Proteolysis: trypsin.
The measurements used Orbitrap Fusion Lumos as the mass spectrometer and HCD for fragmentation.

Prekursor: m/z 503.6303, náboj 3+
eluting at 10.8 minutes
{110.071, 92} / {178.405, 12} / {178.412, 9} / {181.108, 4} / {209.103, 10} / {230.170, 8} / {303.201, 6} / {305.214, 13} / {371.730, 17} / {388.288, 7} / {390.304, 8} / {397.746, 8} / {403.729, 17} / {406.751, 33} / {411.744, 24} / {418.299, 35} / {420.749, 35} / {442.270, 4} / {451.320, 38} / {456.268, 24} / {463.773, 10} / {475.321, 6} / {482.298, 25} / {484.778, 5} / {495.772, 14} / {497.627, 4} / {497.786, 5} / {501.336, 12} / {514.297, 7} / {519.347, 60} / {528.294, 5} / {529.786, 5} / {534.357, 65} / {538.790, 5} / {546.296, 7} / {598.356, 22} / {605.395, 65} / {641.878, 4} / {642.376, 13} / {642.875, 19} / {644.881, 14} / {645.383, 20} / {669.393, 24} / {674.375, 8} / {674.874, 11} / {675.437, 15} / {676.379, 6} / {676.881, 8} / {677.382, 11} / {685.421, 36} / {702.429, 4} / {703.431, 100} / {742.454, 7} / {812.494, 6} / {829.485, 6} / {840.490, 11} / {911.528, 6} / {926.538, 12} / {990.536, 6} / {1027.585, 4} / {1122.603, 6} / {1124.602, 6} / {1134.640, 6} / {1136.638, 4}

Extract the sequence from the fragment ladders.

With a charge of 3+, the precursor at m/z 503.6303 amounts to 1507.869 Da as a neutral molecule.

The y ladder begins at 19.018 (water plus a proton) and is read from the C-terminus:
y1 451.320: +432.302 = K(+304.21)
y2 598.356: +147.036 = M(+15.99)
y3 669.393: +71.037 = A
y(n) 990.536: +321.143 = an unresolved gap
Step from the final y ion to the whole peptide (MH+): 518.34 = possibly L/I + T, after taking off the terminal +304.21

Reading the b ions from the N-terminus, with a proton (1.007) as the start:
b1 418.299: +417.292 = L/I with the terminal +304.21
b2 519.347: +101.048 = T
b4 703.431: +184.084 = possibly P + S
b5 840.490: +137.059 = H
b6 911.528: +71.038 = A
From the last b ion up to MH+ less water: 579.34 = possibly K(+304.21) + M(+15.99)

Reading, N- to C-terminus: (+304.21)-LT{184.084}HAM(+15.99)K(+304.21) (unresolved stretches are given as masses). I and L are not distinguished.

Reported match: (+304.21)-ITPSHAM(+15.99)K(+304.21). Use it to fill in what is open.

PS accounts for the 184.084 gap (calc. 184.085).
Its calculated mass is 1507.868 Da, and the precursor gives 1507.869.

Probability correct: 0.99
Labelled peaks:
110.071  imm. H
181.108  HA-CO internal
209.103  HA internal
305.214  cleaved tag
371.730  y4-CH4SO++
390.304  a1
403.729  y4++
411.744  b5-H2O++
418.299  b1
420.749  b5++
451.320  y1
456.268  b6++
463.773  y6-CH4SO++
482.298  precursor-CH4SO+++
495.772  y6++
497.627  precursor-H2O+++
501.336  b2-H2O
514.297  y7-CH4SO++
519.347  b2
529.786  b7++
534.357  y2-CH4SO
546.296  y7++
598.356  y2
605.395  y3-CH4SO
669.393  y3
675.437  a4
685.421  b4-H2O
703.431  b4
742.454  y4-CH4SO
812.494  a5
829.485  y5-CH4SO
840.490  b5
911.528  b6
926.538  y6-CH4SO
990.536  y6
1027.585  y7-CH4SO